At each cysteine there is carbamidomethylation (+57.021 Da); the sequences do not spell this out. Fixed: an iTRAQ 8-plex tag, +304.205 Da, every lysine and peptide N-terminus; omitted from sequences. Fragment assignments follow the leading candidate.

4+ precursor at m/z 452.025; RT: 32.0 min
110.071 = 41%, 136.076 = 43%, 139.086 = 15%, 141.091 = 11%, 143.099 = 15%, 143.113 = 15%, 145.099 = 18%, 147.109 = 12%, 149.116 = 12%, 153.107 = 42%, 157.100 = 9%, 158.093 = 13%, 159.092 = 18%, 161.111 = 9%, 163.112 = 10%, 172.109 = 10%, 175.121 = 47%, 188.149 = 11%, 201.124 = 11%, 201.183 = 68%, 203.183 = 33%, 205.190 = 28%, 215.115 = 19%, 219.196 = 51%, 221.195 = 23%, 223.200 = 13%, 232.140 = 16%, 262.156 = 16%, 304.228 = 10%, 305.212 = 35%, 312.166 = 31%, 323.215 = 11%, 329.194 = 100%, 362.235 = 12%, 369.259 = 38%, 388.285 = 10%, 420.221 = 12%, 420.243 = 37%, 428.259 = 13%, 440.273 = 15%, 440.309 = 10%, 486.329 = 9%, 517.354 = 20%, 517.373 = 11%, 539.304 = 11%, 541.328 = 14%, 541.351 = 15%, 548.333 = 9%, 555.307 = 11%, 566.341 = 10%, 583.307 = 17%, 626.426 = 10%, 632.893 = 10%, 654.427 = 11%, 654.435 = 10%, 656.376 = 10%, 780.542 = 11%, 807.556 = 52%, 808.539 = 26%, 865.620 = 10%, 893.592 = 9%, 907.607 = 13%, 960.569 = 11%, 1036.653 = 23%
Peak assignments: y1 (175.12), y2 (232.14), y3 (329.19), y4 (428.26), y5 (541.35), y6 (656.38), b1++ (369.26), b2 (808.54), b3 (907.61), b4 (1036.65), b6++ (632.89), y1-NH3 (158.09), y2-NH3 (215.12), y3-NH3 (312.17), a2 (780.54), whole tag (305.21)
Possible peptides:
1) KAVELDLVPGR | 0.90
Formula: C67[13C]14H141N21[15N]2O22; Theoretical neutral mass: 1804.1032 Da; Bonds covered: 10 of 10; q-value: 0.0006; From protein: Transcription initiation factor IIB (GTF2B, A0ABI7YUE8); Location: 307-317; Precursor neutral mass: 1804.071 Da; Stretches of unproven order: none

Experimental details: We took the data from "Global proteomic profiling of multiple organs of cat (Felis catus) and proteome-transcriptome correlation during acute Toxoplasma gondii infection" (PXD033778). In terms of species, the sample is from Felis catus. The digestion used trypsin. The instrument was TripleTOF 5600.